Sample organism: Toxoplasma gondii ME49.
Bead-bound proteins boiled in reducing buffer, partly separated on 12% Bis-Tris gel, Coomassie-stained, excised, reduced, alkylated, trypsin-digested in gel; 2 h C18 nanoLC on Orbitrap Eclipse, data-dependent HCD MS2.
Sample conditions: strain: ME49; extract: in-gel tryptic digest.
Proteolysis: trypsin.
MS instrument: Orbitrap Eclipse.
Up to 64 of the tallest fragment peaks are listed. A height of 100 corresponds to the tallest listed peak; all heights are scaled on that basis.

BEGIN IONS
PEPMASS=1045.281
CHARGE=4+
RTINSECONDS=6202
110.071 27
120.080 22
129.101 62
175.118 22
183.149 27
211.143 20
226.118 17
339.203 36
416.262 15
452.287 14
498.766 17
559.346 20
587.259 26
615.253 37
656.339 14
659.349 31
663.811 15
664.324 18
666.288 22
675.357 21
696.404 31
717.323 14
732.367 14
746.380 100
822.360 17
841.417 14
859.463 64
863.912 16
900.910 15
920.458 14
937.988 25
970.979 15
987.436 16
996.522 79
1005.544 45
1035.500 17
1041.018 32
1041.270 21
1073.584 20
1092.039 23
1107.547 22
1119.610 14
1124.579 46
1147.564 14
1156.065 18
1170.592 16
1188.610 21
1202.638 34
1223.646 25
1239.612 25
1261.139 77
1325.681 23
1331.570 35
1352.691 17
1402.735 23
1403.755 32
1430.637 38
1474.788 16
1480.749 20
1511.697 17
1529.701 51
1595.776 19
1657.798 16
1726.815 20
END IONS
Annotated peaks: y1 at 175.118 | y3 at 416.262 | y6 at 659.349 | y7 at 746.380 | y8 at 859.463 | y9 at 996.522 | y9 2+ at 498.766 | y10 at 1124.579 | y11 at 1223.646 | y12 at 1352.691 | y13 at 1480.749 | y14 at 1595.776 | y15 at 1726.815 | y15 2+ at 863.912 | y16 2+ at 920.458 | y17 2+ at 970.979 | y18 2+ at 1035.500 | y19 2+ at 1092.039 | y20 2+ at 1156.065 | y22 2+ at 1261.139 | y31 3+ at 1188.610 | b5 at 615.253 | b8 at 987.436 | b11 at 1331.570 | b11 2+ at 666.288 | b12 at 1430.637 | b13 at 1529.701 | b14 at 1657.798 | y10-NH3 at 1107.547 | y13-NH3 2+ at 732.367 | y20-NH3 2+ at 1147.564 | b7-H2O at 822.360 | b13-H2O at 1511.697 | a5 at 587.259 | prec-NH3 4+ at 1041.018 | int PL-CO at 183.149 | int PL at 211.143 | int PQ at 226.118 | int PLQ at 339.203 | int PLQL at 452.287 | int PQFQTD at 717.323 | imm H at 110.071 | imm F at 120.080 | prec-NH3 4+ isotope at 1041.270
Candidate peptides:
#1 ESFNHPQFQTDVVKPLQLETIMDQEVQHLSGGELQR (probable, 90%)
Molecular formula: C182H285N51O60S
Calculated monoisotopic mass: 4177.0539 Da
Explained intensity: 72%
Bond coverage: 23 of 35
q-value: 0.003
Species: Toxoplasma gondii
Stretches of unproven order: E1-H5, P6-F8, Q9-D11, P15-L16, G31-E33, L34-Q35